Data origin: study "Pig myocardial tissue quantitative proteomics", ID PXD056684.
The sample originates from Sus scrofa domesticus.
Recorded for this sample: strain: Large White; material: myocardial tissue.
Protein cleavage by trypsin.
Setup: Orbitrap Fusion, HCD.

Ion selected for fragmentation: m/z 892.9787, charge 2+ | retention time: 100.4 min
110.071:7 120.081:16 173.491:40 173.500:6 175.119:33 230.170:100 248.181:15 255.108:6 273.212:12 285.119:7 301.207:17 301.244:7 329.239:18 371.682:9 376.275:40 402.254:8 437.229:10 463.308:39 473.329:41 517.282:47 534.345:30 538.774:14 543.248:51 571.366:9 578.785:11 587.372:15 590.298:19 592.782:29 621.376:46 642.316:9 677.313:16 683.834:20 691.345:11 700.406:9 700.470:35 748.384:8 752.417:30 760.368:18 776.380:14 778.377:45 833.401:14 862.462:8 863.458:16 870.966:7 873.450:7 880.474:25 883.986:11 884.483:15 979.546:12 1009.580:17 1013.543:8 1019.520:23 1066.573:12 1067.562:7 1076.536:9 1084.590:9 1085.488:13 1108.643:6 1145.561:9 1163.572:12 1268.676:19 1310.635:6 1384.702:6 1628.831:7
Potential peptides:
- [+229.1629]-ATDC[+57.0215]VGHDVVTLLR (very high)
Formula: C73[13C]4H130N21[15N]O24S
Intensity explained: 40%
Backbone bonds with an ion: 10 of 13
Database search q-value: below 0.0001
Order taken from the database: H7-D8, T11-L13
Matched peaks: tag ion (230.170); b8^2 (543.248); b3 (517.282); y6 (700.470); y1 (175.119); b9^2 (592.782); b11-H2O^2 (683.834); y11 (1268.676); b1 (301.207); y9 (1009.580); b4 (677.313); b6 (833.401); b5 (776.380); b8 (1085.488); a1 (273.212); b10^2 (642.316); b2 (402.254); a5 (748.384); immonium H (110.071); y10 (1108.643)
Likely interfering peptide: [+229.1629]-TSGDTSLQGSFSSQSVQMSASK[+229.1629] [z=3] - y1 (376.275); y2 (463.308); y3 (534.345); b4 (590.298); y4 (621.376); b5 (691.345); y5 (752.417); b6 (778.377); y6 (880.474); y7 (979.546); b8 (1019.520); y8 (1066.573); b9 (1076.536); b10 (1163.572); b11 (1310.635)